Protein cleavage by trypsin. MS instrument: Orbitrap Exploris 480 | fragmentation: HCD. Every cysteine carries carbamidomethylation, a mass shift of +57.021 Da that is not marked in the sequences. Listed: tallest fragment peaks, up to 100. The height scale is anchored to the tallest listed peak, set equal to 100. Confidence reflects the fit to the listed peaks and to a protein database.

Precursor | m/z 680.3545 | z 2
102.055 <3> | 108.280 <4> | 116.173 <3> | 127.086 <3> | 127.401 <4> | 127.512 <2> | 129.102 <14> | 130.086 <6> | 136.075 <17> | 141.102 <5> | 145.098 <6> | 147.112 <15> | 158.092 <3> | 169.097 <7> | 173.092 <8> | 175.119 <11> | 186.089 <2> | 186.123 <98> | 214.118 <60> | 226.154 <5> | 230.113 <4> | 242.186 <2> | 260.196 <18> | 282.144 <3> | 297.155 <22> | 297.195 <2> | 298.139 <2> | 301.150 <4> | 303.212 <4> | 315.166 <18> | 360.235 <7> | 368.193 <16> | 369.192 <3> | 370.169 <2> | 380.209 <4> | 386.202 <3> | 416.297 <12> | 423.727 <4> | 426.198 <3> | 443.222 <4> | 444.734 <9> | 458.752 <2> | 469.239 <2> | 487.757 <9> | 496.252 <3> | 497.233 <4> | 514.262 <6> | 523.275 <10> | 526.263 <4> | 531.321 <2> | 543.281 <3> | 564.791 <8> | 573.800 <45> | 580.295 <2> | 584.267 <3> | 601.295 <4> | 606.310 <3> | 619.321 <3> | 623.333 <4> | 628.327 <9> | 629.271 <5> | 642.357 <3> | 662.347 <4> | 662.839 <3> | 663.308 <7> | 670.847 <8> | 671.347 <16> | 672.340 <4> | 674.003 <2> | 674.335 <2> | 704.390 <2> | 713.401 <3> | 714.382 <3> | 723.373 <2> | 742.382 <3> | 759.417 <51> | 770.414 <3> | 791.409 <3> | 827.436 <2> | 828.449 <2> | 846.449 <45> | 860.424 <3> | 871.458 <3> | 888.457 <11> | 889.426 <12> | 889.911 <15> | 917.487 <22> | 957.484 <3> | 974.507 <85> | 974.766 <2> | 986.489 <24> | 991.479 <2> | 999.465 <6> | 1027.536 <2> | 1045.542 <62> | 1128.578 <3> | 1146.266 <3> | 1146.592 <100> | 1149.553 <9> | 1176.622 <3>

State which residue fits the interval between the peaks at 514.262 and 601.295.
Subtraction gives 87.033, which matches the residue mass of serine (S) (87.032).

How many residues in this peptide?
The peptide is 13 residues long.

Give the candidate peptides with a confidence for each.
NVTAGASPMDIKR (confident)

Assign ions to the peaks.
y1 (175.12); y2 (303.21); y3 (416.30); y4 (531.32); y6 (759.42); y6²⁺ (380.21); y7 (846.45); y7²⁺ (423.73); y8 (917.49); y9 (974.51); y9²⁺ (487.76); y10 (1045.54); y10²⁺ (523.28); y11 (1146.59); y11²⁺ (573.80); y12²⁺ (623.33); b2 (214.12); b3 (315.17); b4 (386.20); b5 (443.22); b6 (514.26); b7 (601.30); y1-NH3 (158.09); y9-NH3 (957.48); y10-H2O (1027.54); y11-H2O (1128.58); y11-H2O²⁺ (564.79); b3-H2O (297.16); b3-NH3 (298.14); b4-H2O (368.19); b5-NH3 (426.20); b6-H2O (496.25); b6-NH3 (497.23); b7-NH3 (584.27); a2 (186.12); precursor-H2O²⁺ (671.35); TA-CO internal (145.10); TA internal (173.09); TAG internal (230.11); IK internal (242.19); TAGA internal (301.15)
Probable co-eluting peptide: ITRGDVAGTDYPKACGDLK (3+), giving y1 (147.11); y2 (260.20); b6 (642.36); y6 (663.31); b8 (770.41); y7 (791.41); b9 (871.46); y8 (888.46); b10 (986.49); b11 (1149.55)